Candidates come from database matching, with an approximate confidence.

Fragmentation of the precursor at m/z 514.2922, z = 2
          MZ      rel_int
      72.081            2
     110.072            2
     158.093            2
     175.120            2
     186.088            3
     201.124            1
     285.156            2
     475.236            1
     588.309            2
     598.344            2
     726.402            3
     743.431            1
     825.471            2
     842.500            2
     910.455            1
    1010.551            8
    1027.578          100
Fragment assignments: 175.12 [y1 +R]; 743.43 [y6]; 842.50 [y7 +V]; 186.09 [b2 +NA]; 285.16 [b3 +V]; 598.34 [y5-17]; 726.40 [y6-17]; 825.47 [y7-17]; 158.09 [a2]; 1027.58 [precursor]; 72.08 [immonium V]
Peptide call: NAVQGVRQR
P(correct): 0.90
Other possibilities: -
Mods: none; Calculated monoisotopic mass: 1026.5683 Da; Precursor error: +1.5 ppm; Share of listed intensity explained: 89%; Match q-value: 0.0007; Species: Homo sapiens; Measured neutral mass: 1026.570 Da; Order not shown by the fragments: N1-A2, Q4-Q8

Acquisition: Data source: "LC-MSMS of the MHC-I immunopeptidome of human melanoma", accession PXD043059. The biological material was derived from Homo sapiens. Protease: none. Source instrument: orbitrap.